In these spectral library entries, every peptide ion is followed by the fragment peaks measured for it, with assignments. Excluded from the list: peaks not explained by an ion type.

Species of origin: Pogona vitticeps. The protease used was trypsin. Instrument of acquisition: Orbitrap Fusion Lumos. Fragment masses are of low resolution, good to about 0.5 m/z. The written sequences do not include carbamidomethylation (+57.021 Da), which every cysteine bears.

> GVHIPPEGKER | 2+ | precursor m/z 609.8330
294.17 314 b3
379.24 71 a4
407.31 177 b4
489.31 68 y4
600.95 130 precursor-H2O++
715.53 83 y6
812.45 999 y7
925.62 135 y8
Confidence in the match: very strong, 99%

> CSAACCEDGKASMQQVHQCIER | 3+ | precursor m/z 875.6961
248.12 130 b2
301.22 242 b3-H2O
319.19 333 b3
390.23 155 b4
421.98 134 y6++
577.40 126 y4
705.43 259 y5
708.60 127 y11++
746.36 220 y18+++
793.53 125 y20+++
822.64 155 y21+++
836.68 451 y14++
842.48 615 y6
870.10 475 precursor-H2O+++
894.25 239 y15++
941.54 282 y7
958.67 238 y16++
1038.75 511 y17++
1069.58 257 y8
1109.77 318 y18-H2O++
1118.79 999 y18++
1154.28 736 y19++
1180.73 150 y20-H2O++ or y9-NH3
1189.81 515 y20++
1197.63 210 y9
1328.60 117 y10
1415.65 268 y11
1486.71 257 y12
Confidence in the match: very strong, 99%

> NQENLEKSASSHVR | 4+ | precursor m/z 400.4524
175.25 362 y1
293.39 360 y5++
372.16 999 b3 or y7++
410.14 357 y11+++
411.38 428 y3
436.38 336 y8++
491.98 327 y9-H2O++
498.35 596 y4
501.11 375 y9++
557.46 312 y10++
585.33 450 y5
743.41 436 y7
Confidence in the match: very strong, 99%